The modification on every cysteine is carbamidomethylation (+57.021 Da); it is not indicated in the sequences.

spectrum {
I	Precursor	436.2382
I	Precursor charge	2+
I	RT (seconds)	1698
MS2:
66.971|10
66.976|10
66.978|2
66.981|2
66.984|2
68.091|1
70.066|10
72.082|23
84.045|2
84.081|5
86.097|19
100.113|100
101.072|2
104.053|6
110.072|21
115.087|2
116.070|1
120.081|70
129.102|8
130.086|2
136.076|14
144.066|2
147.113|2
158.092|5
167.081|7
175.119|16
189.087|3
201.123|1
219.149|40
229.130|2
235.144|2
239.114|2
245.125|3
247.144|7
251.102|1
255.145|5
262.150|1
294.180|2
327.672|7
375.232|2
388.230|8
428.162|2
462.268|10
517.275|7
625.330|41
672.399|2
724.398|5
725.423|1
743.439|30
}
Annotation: 175.119 y1 +R; 262.150 y2 +S; 375.232 y3 +I; 462.268 y4 +S; 625.330 y5 +Y; 724.398 y6 +V; 247.144 b2 +FV; 158.092 y1-NH3; 245.125 y2-NH3; 229.130 b2-H2O; 219.149 a2; 201.123 SI internal; 251.102 YS internal; 72.082 V immonium; 86.097 L/I immonium; 120.081 F immonium; 136.076 Y immonium
Call: FVYSISR - 99%
Modifications: none | Elemental formula: C41H62N10O11 | Monoisotopic mass: 870.4600 Da | Mass error: +2.2 ppm | Intensity explained: 50% | Protein match: Soluble lytic murein transglycosylase SdpA (sdpA, A0A0H3C7P1) | Protein positions: 531-537 | Taxon: Caulobacter vibrioides | Neutral mass: 870.462 Da | Specificity: one end was not made by the enzyme

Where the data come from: Sample origin: Caulobacter vibrioides. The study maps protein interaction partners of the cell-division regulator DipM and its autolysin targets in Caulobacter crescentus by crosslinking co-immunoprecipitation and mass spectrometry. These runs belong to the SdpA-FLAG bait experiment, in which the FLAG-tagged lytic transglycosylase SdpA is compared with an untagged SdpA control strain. The sample: strain: NA1000 derivative; material: cells; extract: anti-FLAG co-immunoprecipitation after formaldehyde crosslinking. enzyme=trypsin. MS2 spectra: HCD, acquired on Q Exactive Plus.